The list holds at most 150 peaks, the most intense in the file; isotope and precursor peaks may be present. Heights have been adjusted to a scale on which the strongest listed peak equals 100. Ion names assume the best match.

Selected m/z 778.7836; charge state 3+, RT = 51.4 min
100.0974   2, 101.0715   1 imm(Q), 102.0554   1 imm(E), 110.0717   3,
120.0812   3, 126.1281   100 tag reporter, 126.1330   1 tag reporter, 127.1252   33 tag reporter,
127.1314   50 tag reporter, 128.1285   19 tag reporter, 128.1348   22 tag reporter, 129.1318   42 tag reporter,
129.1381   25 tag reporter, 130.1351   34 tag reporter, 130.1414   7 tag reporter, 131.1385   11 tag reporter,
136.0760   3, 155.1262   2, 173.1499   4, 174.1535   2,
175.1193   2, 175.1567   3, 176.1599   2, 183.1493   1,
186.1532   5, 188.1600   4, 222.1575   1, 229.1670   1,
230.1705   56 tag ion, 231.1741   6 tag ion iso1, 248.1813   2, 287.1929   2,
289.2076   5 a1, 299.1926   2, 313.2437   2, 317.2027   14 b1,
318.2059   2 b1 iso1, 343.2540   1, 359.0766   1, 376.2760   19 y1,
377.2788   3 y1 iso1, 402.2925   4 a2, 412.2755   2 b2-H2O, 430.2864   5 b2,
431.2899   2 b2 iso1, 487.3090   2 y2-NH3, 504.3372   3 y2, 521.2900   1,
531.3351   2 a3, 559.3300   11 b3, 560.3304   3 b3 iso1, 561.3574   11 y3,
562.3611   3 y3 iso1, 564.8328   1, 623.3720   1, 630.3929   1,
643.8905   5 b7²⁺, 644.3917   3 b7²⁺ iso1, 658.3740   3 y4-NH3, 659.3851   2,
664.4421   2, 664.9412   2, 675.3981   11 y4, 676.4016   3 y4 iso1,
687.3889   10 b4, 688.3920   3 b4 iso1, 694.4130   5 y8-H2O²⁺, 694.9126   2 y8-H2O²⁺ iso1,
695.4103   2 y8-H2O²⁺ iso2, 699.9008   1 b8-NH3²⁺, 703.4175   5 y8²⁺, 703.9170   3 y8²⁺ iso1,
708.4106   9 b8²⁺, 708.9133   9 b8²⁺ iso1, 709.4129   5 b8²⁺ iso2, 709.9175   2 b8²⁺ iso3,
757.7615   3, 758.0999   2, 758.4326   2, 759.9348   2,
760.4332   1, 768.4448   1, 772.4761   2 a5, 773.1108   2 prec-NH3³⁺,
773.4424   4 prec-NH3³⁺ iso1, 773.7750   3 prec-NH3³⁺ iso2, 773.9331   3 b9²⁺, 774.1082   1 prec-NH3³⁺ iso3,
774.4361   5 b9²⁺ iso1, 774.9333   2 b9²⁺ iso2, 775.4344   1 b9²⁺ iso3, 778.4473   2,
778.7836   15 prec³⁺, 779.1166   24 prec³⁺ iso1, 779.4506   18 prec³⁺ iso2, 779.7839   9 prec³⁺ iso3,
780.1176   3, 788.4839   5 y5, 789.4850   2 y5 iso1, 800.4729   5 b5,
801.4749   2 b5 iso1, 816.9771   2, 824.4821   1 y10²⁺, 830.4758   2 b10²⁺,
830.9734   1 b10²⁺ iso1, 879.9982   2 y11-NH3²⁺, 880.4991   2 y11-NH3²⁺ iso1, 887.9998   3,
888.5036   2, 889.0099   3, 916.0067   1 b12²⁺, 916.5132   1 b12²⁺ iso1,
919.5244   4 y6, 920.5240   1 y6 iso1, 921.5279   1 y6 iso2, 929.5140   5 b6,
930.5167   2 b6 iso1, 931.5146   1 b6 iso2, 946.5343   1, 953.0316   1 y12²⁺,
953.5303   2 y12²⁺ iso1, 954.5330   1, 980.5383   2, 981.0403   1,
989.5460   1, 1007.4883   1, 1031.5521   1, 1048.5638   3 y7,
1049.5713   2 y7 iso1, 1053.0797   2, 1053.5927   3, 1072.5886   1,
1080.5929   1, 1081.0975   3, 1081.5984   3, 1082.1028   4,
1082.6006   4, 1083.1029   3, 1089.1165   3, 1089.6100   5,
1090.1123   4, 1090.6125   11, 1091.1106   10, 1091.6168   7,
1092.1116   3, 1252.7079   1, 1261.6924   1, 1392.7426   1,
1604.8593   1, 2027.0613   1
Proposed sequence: [TMT6plex]-SIEQLEK[TMT6plex]EMLNGQK[TMT6plex] (99%)
PTMs: a TMT 6/10/11-plex tag on the N-terminus, a TMT 6/10/11-plex tag on K7 and a TMT 6/10/11-plex tag on K14
Monoisotopic mass: 2333.3233 Da
Explained intensity: 82%
Protein: Glycerol-3-phosphate dehydrogenase [NAD(+)], cytoplasmic (Gpd1, P13707)
Location: 283-296
Protein's organism: Mus musculus
Measured neutral mass: 2333.329 Da

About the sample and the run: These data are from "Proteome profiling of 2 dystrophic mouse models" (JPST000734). Sample from Mus musculus. The sample: strain: C57BL/6 background; material: tibialis anterior muscle; health: mixed: healthy and Duchenne muscular dystrophy models; time: 16 weeks of age; multiplexed genotypes: wild type, mdx, mdx52 (3 mice each); fraction: IEF fraction 72. The peptides result from digestion with trypsin. Acquisition details: instrument Q Exactive, fragmentation HCD.